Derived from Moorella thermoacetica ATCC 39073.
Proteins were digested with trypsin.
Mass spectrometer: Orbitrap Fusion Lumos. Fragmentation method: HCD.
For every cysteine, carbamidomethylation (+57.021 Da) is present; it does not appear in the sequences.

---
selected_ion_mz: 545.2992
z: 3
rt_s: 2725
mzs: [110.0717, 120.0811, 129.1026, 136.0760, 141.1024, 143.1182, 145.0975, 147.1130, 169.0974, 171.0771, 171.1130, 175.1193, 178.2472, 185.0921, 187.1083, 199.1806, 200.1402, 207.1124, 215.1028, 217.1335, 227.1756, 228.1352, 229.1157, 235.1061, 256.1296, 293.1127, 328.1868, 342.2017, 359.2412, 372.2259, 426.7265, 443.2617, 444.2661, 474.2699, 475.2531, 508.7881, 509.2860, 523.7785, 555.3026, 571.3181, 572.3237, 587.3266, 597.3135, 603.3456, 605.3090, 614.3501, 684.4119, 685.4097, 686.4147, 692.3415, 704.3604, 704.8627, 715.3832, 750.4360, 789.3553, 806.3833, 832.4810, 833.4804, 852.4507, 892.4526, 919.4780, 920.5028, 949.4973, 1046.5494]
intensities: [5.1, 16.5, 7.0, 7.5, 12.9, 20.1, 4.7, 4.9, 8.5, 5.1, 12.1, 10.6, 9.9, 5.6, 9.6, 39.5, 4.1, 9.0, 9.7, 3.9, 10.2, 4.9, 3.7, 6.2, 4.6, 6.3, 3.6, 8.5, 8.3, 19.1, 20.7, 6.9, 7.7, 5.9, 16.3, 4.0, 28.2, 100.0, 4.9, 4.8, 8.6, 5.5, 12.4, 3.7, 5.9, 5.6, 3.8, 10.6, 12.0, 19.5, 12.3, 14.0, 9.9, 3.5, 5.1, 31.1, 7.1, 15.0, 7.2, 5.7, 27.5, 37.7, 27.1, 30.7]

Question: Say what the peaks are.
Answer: 175.1193 y1+ +R | 587.3266 y5+ | 715.3832 y6+ +Q | 852.4507 y7+ +H | 426.7265 y7++ | 949.4973 y8+ +P | 475.2531 y8++ | 1046.5494 y9+ +P | 523.7785 y9++ | 597.3135 y10++ +F | 704.3604 y12++ +DV | 227.1756 b2+ +II | 342.2017 b3+ +D | 199.1806 a2+ | 187.1083 DV-CO internal | 200.1402 QV-CO internal | 215.1028 DV internal | 228.1352 QV internal | 328.1868 IDV internal | 110.0717 immonium H | 120.0811 immonium F | 704.8627 y12++ 13C

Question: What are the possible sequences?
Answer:
#1 IIDVFPPHQQGQVR (near certain)
Further peaks fit a co-eluting peptide: APSFLQAPGAK (2+, m/z 543.80): 147.1130 y1+ | 169.0974 b2+ | 256.1296 b3+ | 372.2259 y4+ | 443.2617 y5+ | 571.3181 y6+